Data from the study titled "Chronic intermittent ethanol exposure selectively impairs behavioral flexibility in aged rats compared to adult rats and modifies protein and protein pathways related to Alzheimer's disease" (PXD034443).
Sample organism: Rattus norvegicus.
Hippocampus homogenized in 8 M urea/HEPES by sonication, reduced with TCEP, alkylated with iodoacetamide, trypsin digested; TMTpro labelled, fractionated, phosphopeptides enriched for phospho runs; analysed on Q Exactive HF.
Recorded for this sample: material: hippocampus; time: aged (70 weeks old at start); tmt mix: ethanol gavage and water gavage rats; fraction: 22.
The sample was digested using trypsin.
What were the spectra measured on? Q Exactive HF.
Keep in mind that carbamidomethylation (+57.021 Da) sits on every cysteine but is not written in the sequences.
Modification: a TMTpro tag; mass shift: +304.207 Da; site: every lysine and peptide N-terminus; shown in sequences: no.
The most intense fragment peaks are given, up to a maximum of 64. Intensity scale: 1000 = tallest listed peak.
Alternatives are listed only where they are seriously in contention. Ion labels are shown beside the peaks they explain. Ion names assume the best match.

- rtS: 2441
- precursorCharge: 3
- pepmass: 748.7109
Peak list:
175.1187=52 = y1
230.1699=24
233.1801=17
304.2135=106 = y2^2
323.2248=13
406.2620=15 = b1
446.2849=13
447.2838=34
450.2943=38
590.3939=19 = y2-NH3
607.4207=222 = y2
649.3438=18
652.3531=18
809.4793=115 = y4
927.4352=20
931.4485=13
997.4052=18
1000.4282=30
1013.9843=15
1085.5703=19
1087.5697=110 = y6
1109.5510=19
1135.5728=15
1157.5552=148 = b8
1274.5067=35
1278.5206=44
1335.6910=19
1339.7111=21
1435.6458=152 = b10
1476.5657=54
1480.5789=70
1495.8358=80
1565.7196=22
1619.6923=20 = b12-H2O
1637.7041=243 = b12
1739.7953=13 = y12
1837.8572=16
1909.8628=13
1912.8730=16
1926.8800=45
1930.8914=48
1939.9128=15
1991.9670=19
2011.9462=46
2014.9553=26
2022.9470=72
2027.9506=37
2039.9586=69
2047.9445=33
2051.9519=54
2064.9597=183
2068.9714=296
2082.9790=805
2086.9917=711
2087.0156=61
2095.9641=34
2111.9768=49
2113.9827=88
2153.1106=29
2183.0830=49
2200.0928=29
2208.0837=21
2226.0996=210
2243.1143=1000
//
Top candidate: TVGGICQDYDSDKR with a sodium ion in place of a proton (+21.982 Da) (unlocalised) [40%]; other [60%]
Observed mass: 2243.111 Da